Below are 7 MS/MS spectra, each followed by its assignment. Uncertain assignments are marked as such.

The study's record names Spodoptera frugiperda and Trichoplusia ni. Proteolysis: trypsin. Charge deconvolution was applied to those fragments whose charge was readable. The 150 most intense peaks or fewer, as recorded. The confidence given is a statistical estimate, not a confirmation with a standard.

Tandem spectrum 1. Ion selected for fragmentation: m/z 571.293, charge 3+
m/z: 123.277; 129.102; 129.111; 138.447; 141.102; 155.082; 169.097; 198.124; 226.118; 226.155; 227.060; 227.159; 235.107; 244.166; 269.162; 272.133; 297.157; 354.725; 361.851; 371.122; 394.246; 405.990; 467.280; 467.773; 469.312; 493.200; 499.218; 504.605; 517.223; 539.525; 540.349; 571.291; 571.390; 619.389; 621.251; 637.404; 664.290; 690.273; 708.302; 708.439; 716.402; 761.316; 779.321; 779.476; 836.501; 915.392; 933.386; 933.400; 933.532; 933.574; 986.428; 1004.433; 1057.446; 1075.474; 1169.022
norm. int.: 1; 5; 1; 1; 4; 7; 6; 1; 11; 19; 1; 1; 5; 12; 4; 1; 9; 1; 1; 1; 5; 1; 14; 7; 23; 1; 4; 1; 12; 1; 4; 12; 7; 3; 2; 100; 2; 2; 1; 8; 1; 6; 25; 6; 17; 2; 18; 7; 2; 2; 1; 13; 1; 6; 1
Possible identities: {"DFKDDSAPGAAPAPKPK": 0.99}
Fragment ions: 129.102 (y1-H2O), 141.102 (int. AP-CO), 155.082 (int. PG), 169.097 (int. AP), 226.118 (int. APG), 226.155 (y2-H2O), 227.159 (y2-H2O isotope), 235.107 (a2), 244.166 (y2), 297.157 (int. APGA), 354.725 (y7++), 394.246 (int. PAPK), 467.280 (y10++), 469.312 (y4), 540.349 (y5), 571.291 (precursor+++), 621.251 (b5), 637.404 (y6), 690.273 (b6-H2O), 708.439 (y7), 761.316 (b7-H2O), 779.321 (b7), 779.476 (y8), 836.501 (y9), 915.392 (b9-H2O), 933.400 (b9), 986.428 (b10-H2O), 1004.433 (b10), 1057.446 (b11-H2O), 1075.474 (b11)

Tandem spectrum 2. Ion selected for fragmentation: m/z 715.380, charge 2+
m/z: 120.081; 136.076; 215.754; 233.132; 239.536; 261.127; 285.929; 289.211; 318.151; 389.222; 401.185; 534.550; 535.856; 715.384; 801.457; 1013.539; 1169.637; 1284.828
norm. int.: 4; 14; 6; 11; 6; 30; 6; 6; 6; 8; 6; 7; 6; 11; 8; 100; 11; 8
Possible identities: {"M[Oxidation]LGVPDWIVDLR": 0.90}
Fragment ions: 233.132 (a2), 261.127 (b2), 318.151 (b3), 715.384 (precursor++), 801.457 (y6), 1013.539 (y8), 1169.637 (y10)

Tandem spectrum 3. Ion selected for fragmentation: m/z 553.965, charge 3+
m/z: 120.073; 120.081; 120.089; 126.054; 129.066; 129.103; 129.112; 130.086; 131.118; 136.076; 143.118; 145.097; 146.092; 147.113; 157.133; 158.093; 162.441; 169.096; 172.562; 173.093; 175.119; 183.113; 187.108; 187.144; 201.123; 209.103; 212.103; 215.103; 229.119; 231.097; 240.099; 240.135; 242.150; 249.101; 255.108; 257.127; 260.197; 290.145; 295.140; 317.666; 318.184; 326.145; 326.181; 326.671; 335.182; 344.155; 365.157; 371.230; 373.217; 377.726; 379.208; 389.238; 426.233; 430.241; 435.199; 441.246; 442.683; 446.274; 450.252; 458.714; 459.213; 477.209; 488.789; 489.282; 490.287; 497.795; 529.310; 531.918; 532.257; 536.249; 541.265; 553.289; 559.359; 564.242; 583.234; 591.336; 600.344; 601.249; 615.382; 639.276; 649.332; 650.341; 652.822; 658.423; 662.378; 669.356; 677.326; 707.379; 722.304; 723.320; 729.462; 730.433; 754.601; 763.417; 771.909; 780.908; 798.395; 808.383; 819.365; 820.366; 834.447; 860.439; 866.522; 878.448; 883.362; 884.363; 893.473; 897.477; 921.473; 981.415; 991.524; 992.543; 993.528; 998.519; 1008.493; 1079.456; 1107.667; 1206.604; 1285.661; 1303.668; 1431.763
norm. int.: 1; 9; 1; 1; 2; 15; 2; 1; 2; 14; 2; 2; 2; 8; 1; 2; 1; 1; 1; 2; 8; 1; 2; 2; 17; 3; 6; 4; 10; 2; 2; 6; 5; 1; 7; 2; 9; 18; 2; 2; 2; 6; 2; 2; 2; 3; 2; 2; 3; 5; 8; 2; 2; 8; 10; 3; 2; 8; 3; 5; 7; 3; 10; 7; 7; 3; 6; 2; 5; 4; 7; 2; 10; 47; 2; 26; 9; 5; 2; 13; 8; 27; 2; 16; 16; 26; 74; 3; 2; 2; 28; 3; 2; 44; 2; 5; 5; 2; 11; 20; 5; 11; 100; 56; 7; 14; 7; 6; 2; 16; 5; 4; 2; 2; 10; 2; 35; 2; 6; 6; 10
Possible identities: {"VEKPNTLDTATTELK": 0.99}
Fragment ions: 129.103 (y1-H2O), 130.086 (y1-NH3), 147.113 (y1), 201.123 (a2), 229.119 (b2), 260.197 (y2), 326.181 (b6-H2O++), 326.671 (b6-NH3++), 335.182 (b6++), 371.230 (y3-H2O), 389.238 (y3), 426.233 (int. PNTL), 441.246 (int. KPNT), 490.287 (y4), 541.265 (int. PNTLD), 591.336 (y5), 662.378 (y6), 669.356 (b6), 707.379 (y13-H2O++), 763.417 (y7), 771.909 (y14-H2O++), 780.908 (y14++), 860.439 (y8-H2O), 878.448 (y8), 897.477 (b8), 991.524 (y9), 998.519 (b9), 1285.661 (y12-H2O), 1303.668 (y12), 1431.763 (y13)

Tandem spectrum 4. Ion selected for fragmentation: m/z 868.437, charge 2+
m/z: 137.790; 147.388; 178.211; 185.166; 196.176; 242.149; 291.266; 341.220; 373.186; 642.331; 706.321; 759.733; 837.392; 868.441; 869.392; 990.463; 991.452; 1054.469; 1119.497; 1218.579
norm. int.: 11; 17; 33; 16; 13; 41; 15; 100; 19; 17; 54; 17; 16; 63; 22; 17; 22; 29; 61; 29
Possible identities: {"VIQLVEANYPETM[Oxidation]GR": 0.60}
Fragment ions: 185.166 (a2), 341.220 (b3), 706.321 (y6), 868.441 (precursor++), 990.463 (y9-CH4SO), 1054.469 (y9), 1218.579 (y11-CH4SO)

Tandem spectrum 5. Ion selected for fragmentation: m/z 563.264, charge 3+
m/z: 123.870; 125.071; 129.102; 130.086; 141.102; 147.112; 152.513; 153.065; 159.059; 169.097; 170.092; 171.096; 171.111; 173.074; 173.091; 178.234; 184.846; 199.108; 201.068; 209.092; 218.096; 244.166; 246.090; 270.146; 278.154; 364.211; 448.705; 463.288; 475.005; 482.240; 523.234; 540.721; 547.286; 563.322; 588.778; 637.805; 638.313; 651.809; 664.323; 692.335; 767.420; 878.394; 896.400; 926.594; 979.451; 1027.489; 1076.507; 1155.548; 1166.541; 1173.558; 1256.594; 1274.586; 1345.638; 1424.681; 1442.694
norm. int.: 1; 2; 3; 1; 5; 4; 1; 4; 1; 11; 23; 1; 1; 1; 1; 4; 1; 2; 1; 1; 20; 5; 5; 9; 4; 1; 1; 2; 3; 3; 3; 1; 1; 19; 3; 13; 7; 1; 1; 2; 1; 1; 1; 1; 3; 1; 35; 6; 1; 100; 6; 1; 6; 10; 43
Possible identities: {"NMPATPPTADREEMK": 0.99}
Fragment ions: 129.102 (y1-H2O), 130.086 (y1-NH3), 141.102 (int. PA-CO), 147.112 (y1), 169.097 (int. PA), 171.111 (int. TP-CO), 173.091 (int. AT), 199.108 (int. TP), 218.096 (a2), 246.090 (b2), 270.146 (int. PAT), 278.154 (y2), 637.805 (y11++), 664.323 (y12-H2O++), 692.335 (y5), 878.394 (y7), 979.451 (y8), 1076.507 (y9), 1155.548 (y10-H2O), 1173.558 (y10), 1256.594 (y11-H2O), 1274.586 (y11), 1345.638 (y12), 1424.681 (y13-H2O), 1442.694 (y13)

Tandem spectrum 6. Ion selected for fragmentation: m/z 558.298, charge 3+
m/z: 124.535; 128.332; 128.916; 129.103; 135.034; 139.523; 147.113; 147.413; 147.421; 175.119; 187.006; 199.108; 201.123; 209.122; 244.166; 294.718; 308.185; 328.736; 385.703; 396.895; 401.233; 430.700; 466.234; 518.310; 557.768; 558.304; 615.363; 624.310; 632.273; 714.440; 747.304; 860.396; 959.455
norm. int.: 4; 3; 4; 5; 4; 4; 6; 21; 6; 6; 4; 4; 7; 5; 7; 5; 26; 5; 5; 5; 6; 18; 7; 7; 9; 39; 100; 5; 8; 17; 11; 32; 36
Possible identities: {"VEHHEDLVVPFRVP": 0.90}
Fragment ions: 201.123 (a2), 308.185 (y5++), 401.233 (int. PFR), 430.700 (b7++), 518.310 (y4), 615.363 (y5), 632.273 (b5), 714.440 (y6), 747.304 (b6), 860.396 (b7), 959.455 (b8)

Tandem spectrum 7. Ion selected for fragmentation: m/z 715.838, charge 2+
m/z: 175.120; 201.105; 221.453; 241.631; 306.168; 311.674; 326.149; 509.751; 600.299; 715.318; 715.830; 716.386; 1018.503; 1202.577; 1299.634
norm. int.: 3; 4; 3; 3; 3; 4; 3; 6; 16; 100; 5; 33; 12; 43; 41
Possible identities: {"MPPSPSSTNVGSGGR": 0.90}
Fragment ions: 175.120 (y1), 201.105 (a2), 326.149 (b3), 509.751 (y11++), 1018.503 (y11), 1202.577 (y13), 1299.634 (y14)